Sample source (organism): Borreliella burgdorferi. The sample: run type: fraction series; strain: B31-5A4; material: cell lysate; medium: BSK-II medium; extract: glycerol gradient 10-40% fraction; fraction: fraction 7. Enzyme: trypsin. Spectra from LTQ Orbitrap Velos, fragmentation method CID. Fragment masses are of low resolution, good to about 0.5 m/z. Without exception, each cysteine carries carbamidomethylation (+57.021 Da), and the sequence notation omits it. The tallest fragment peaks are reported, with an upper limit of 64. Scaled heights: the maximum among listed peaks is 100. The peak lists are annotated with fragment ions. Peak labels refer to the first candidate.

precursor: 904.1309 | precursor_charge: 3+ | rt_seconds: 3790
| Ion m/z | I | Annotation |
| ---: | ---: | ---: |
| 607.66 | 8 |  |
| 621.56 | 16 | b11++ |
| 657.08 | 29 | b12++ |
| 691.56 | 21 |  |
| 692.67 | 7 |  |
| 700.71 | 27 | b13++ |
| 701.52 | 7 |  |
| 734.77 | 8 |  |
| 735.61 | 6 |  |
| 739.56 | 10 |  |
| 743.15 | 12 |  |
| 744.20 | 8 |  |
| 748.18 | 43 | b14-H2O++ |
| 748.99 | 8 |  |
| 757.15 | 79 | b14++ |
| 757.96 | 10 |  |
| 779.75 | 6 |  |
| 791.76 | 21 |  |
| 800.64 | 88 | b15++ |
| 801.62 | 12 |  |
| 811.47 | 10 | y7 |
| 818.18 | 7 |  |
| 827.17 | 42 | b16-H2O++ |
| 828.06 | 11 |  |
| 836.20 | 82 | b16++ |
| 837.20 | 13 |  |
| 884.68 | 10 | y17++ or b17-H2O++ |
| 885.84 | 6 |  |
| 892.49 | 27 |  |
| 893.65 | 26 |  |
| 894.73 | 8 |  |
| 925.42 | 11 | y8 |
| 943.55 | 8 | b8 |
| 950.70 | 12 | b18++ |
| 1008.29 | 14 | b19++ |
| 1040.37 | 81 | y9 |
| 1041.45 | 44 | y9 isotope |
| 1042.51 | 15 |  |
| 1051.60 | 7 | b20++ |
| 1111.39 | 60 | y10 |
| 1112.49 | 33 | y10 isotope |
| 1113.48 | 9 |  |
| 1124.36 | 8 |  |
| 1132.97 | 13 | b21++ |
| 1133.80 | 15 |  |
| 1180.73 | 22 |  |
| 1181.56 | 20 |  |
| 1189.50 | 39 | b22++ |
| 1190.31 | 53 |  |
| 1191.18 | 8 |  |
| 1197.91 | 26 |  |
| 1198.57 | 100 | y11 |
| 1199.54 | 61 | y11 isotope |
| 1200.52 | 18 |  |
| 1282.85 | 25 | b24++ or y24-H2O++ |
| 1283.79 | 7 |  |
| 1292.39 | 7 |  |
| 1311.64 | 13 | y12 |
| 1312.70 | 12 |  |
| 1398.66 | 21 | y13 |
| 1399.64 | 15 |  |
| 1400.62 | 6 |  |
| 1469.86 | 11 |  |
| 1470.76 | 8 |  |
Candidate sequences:
  KITTKEEIAQVASISAN[+0.9840]NDSYIGEK, 85%
  KITTKEEIAQVASISANN[+0.9840]DSYIGEK, 15%
Too few site-determining ions to place the modification firmly.
Modifications: deamidation on N17
Molecular formula: C116H192N30O44
Error: +0.0 ppm
Protein: Chaperonin GroEL (groEL, P0C923)
Residues: 136-160
Species: Borreliella burgdorferi